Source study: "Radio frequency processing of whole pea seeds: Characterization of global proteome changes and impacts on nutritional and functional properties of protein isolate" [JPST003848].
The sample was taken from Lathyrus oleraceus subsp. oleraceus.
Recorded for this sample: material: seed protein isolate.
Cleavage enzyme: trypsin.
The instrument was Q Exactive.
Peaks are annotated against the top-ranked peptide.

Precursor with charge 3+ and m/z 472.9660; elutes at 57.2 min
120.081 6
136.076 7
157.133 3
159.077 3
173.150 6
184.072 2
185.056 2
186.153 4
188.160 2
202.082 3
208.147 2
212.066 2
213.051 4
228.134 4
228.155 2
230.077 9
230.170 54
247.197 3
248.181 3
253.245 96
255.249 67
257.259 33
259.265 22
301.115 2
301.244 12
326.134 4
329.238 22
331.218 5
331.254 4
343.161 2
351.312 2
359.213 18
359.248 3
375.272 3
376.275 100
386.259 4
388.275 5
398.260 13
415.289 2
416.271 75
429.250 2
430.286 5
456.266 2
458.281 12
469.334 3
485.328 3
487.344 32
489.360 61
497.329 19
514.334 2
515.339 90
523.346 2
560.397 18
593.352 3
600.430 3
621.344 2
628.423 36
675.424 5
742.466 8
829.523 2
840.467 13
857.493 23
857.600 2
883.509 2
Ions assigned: {"376.275": "y(1) +K[TMT6plex]", "489.360": "y(2) +L", "560.397": "y(3) +A", "675.424": "y(4) +D", "329.238": "b(1) +[TMT6plex]-V", "416.271": "b(2) +S", "515.339": "b(3) +V", "628.423": "b(4) +L", "742.466": "b(5) +N", "857.493": "b(6) +D", "359.248": "y(1)-NH3", "398.260": "b(2)-H2O", "497.329": "b(3)-H2O", "840.467": "b(6)-NH3", "301.244": "a(1)", "388.275": "a(2)", "487.344": "a(3)", "600.430": "a(4)", "202.082": "int ND-CO", "228.134": "int LN", "230.077": "int ND", "301.115": "int NDA", "343.161": "int LND", "230.170": "whole tag"}
Potential peptides:
#1 [TMT6plex]-VSVLNDALK[TMT6plex] 0.99
Mods: a TMT 6/10/11-plex tag on the N-terminus and a TMT 6/10/11-plex tag on K9; Formula: C58[13C]8H115N13[15N]2O18; Theoretical neutral mass: 1415.8754 Da; Precursor error: +0.6 ppm; Explained intensity: 63%; Measured neutral mass: 1415.876 Da; Order not fixed by the main ion series: none